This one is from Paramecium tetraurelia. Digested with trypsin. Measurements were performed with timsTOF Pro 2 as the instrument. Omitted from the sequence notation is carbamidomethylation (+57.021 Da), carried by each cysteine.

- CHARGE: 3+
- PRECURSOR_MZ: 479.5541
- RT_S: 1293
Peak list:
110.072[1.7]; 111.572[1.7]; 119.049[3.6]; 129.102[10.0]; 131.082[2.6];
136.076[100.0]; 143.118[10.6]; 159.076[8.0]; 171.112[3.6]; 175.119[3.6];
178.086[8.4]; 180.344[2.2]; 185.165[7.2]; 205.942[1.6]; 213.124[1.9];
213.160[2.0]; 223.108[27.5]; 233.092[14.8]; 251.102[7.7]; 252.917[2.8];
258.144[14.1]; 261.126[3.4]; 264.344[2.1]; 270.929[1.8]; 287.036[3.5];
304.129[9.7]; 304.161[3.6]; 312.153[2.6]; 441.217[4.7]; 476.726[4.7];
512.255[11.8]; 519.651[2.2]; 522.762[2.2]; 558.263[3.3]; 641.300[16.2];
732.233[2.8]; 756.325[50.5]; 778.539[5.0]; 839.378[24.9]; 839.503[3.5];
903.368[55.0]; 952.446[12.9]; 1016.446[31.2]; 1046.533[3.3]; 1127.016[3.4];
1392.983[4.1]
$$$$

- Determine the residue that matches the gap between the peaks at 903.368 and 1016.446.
  The interval measures 113.078 and matches leucine or isoleucine (L/I), residue mass 113.084.

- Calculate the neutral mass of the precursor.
  Computed: 1435.640 Da. Method: (m/z − 1.00728) × 3.

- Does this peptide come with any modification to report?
  Yes. Modification(s): oxidation on M6.

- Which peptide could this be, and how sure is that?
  {"YSAVIM[Oxidation]DEAHER": 0.99}

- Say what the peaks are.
  110.07,imm. H
131.08,int SA-28
136.08,imm. Y
143.12,int AV-28
159.08,int SA
171.11,int AV
175.12,y1
185.17,int VI-28
213.16,int VI
223.11,a2
233.09,b2-18
251.10,b2
258.14,int SAV
261.13,int IM[Oxidation]
304.13,b3-18
304.16,y2
441.22,y3
512.26,y4
558.26,y9^2
641.30,y5
756.33,y6
903.37,y7
952.45,y8-64
1016.45,y8